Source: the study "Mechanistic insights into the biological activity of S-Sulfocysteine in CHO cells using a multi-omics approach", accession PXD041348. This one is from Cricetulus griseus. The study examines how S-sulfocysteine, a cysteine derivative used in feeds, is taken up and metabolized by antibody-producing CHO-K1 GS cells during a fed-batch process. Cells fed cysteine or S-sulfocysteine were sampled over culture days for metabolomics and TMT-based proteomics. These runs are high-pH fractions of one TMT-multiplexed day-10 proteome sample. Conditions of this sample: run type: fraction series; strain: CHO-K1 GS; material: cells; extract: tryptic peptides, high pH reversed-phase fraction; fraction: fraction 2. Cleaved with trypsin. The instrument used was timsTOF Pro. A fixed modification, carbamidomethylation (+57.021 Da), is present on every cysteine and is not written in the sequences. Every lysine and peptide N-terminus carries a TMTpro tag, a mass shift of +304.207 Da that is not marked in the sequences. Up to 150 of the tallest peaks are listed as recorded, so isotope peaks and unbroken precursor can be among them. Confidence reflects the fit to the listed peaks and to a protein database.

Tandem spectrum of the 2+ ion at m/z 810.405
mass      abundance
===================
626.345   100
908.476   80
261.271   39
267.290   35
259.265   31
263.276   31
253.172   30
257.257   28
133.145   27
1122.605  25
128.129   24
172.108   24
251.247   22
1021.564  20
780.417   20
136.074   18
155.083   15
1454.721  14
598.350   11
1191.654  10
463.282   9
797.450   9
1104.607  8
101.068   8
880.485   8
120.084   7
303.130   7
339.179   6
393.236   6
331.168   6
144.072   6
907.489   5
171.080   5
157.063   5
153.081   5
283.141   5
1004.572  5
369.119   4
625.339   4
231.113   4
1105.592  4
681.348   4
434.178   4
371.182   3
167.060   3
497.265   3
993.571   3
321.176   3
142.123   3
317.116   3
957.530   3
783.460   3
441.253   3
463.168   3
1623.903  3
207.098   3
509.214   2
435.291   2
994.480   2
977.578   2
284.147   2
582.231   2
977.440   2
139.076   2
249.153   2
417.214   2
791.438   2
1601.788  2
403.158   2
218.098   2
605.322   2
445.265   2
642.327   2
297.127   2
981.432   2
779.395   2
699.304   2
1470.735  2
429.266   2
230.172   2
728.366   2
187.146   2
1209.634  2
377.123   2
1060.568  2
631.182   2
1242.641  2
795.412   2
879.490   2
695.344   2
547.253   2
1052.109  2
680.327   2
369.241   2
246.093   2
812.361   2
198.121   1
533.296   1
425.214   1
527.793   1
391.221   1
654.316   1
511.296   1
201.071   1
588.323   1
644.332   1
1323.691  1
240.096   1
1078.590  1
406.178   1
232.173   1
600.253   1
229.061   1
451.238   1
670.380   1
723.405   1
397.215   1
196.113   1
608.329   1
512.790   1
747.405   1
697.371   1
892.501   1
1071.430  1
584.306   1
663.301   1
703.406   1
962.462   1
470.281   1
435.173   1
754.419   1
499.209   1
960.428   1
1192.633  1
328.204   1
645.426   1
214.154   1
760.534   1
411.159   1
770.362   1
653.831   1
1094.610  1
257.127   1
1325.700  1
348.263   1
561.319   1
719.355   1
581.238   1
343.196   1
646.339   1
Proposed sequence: SAYPGQITSNMF 99%
Monoisotopic mass: 1618.7986 Da
Backbone bonds with an ion: 10 of 11
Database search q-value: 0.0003
Source protein: Serine protease 1 (PRSS1, P00760)
Position in protein: 173-184
Measured neutral mass: 1618.795 Da
Fragment annotation: 128.129 reporter, 133.145 reporter, 136.074 imm Y, 283.141 internal PGQ, 284.147 internal PGQ M+1, 297.127 y2, 303.130 internal TSN, 343.196 internal QIT, 435.291 a2, 445.265 b2-18, 463.282 b2, 581.238 y5-18, 584.306 internal PGQITS, 598.350 a3, 608.329 b3-18, 626.345 b3, 723.405 b4, 780.417 b5, 880.485 a6, 908.476 b6, 977.440 y9-17, 993.571 a7, 1021.564 b7, 1094.610 a8, 1104.607 b8-18, 1105.592 b8-17, 1122.605 b8, 1209.634 b9, 1323.691 b10, 1454.721 b11